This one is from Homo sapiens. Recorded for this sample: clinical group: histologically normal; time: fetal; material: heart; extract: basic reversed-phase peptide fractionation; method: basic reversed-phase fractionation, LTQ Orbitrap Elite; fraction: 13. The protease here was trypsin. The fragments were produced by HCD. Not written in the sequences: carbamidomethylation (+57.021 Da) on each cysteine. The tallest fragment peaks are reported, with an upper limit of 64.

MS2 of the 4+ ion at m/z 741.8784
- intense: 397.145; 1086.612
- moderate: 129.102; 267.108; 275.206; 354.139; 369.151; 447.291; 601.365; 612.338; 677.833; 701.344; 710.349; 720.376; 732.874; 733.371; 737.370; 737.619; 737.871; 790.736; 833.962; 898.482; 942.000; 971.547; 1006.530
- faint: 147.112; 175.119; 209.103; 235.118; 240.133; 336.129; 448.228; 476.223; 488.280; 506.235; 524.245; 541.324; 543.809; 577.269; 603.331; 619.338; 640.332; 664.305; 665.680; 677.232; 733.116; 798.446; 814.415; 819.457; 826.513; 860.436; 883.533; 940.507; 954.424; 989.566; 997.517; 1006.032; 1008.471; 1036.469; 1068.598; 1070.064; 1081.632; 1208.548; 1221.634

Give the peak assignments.
| m/z | ion |
|---|---|
| 175.12 | y1+ |
| 488.28 | y4+ |
| 601.37 | y5+ |
| 826.51 | y7+ |
| 883.53 | y8+ |
| 1081.63 | y10+ |
| 541.32 | y10++ |
| 798.45 | y15++ |
| 833.96 | y16++ |
| 898.48 | y17++ |
| 942.00 | y18++ |
| 1006.03 | y19++ |
| 1070.06 | y21++ |
| 790.74 | y24+++ |
| 814.42 | y25+++ |
| 524.25 | b4+ |
| 954.42 | b10+ |
| 997.52 | y19-NH3++ |
| 240.13 | b2-H2O+ |
| 506.24 | b4-H2O+ |
| 577.27 | b5-H2O+ |
| 664.31 | b6-H2O+ |
| 737.37 | parent-H2O++++ |
| 737.62 | parent-NH3++++ |
| 737.87 | parent-NH3++++ iso1 |
| 1006.53 | y19++ iso1 |

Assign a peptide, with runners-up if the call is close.
EKEHASGSGAQSEAAGRTEPTGPKLEALR
Match confidence: 99%

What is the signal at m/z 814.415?
The ion observed at m/z 814.415 is y25+++. It represents the last 25 residues (ASGSGAQSEAAGRTEPTGPKLEALR), charge 3+.

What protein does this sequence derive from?
Nuclear mitotic apparatus protein 1 (NUMA1, Q14980), residues 1098 to 1126.

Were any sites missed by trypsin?
3, namely after K2, R17 and K24.

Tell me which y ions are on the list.
y1, y4, y5, y7, y8, y10, y15, y16, y17, y18, y19, y21, y24 and y25.